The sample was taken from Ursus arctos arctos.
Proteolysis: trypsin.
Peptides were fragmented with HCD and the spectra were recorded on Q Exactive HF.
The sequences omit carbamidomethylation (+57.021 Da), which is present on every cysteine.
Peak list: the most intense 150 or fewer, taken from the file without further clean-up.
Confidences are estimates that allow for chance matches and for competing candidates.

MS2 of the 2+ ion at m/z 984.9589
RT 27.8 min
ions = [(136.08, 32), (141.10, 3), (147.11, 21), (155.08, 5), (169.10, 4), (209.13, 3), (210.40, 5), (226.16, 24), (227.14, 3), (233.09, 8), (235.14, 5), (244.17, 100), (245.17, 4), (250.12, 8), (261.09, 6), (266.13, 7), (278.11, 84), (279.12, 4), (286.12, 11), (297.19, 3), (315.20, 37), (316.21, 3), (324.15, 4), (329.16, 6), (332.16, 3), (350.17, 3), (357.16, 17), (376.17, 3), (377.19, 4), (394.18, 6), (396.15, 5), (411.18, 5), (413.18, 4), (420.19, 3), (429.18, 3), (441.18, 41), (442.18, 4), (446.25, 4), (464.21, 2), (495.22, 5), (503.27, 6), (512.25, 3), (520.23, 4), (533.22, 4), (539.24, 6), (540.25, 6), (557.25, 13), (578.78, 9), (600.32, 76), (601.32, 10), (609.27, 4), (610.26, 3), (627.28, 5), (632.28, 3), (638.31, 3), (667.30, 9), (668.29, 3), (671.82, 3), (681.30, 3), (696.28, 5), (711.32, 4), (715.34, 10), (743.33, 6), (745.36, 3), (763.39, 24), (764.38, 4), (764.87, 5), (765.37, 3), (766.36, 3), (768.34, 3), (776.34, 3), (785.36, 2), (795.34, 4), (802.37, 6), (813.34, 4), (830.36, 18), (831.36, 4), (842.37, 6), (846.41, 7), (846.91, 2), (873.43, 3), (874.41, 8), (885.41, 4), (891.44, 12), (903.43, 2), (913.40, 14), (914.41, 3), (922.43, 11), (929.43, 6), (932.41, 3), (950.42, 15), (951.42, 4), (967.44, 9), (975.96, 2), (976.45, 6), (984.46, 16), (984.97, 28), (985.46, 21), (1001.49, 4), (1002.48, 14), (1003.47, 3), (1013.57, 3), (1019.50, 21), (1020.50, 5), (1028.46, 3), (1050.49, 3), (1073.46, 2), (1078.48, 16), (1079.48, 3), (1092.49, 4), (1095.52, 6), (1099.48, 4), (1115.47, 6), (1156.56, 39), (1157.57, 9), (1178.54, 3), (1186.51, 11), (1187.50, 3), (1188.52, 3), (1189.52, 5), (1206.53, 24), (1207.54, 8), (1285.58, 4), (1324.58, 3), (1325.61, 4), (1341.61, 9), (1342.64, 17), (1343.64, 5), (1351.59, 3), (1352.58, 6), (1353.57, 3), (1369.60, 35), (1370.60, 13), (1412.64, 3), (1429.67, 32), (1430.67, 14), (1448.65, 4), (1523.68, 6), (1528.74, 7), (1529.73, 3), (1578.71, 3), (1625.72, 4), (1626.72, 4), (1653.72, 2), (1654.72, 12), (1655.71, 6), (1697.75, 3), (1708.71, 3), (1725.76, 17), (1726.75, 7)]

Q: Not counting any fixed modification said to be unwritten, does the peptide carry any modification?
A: No.

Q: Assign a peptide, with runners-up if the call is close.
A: YNYVSWHQQYPGMAPK 99%

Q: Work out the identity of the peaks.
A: 147.11: y1 | 244.17: y2 | 315.20: y3 | 446.25: y4 | 503.27: y5 | 600.32: y6 | 763.39: y7 | 891.44: y8 | 1019.50: y9 | 1156.56: y10 | 578.78: y10^2 | 1342.64: y11 | 671.82: y11^2 | 1429.67: y12 | 715.34: y12^2 | 1528.74: y13 | 764.87: y13^2 | 846.41: y14^2 | 903.43: y15^2 | 278.11: b2 | 441.18: b3 | 540.25: b4 | 627.28: b5 | 950.42: b7 | 1078.48: b8 | 1206.53: b9 | 1369.60: b10 | 1523.68: b12 | 1654.72: b13 | 1725.76: b14 | 226.16: y2-18 | 227.14: y2-17 | 297.19: y3-18 | 874.41: y8-17 | 1002.48: y9-17 | 1325.61: y11-17 | 1412.64: y12-17 | 261.09: b2-17 | 609.27: b5-18 | 610.26: b5-17 | 795.34: b6-18 | 932.41: b7-18 | 1351.59: b10-18 | 1352.58: b10-17 | 1448.65: b11-18 | 250.12: a2 | 413.18: a3 | 512.25: a4 | 922.43: a7 | 1050.49: a8 | 1178.54: a9 | 1341.61: a10 | 1626.72: a13 | 1697.75: a14 | 975.96: p-18^2 | 976.45: p-17^2 | 984.97: p^2 | 141.10: internal AP-28 | 155.08: internal PG | 169.10: internal AP | 266.13: internal HQ | 286.12: internal PGM | 324.15: internal WH | 332.16: internal YVS-18 | 350.17: internal YVS | 357.16: internal PGMA | 377.19: internal NYV | 394.18: internal HQQ | 411.18: internal SWH | 420.19: internal QQY | 464.21: internal NYVS | 539.24: internal SWHQ | 557.25: internal HQQY | 136.08: Y immonium | 245.17: y2 13C | 279.12: b2 13C | 316.21: y3 13C | 442.18: b3 13C | 601.32: y6 13C | 765.37: y13^2 13C | 846.91: y14^2 13C | 951.42: b7 13C | 985.46: p^2 13C | 1003.47: y9-17 13C | 1020.50: y9 13C | 1079.48: b8 13C | 1157.57: y10 13C | 1207.54: b9 13C | 1343.64: y11 13C | 1370.60: b10 13C | 1430.67: y12 13C | 1529.73: y13 13C | 1655.71: b13 13C | 1726.75: b14 13C

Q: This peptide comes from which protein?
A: Ig-like domain-containing protein (A0A452RJM1, Ursus americanus), residues 52 to 67; the same sequence is also encoded elsewhere (other genes: 1).

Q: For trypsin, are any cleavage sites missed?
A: No, none.

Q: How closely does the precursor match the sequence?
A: Expected m/z 984.9567; deviation +2.2 ppm.

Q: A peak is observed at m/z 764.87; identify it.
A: m/z 764.87: y13^2, the last 13 residues (VSWHQQYPGMAPK), charge 2+.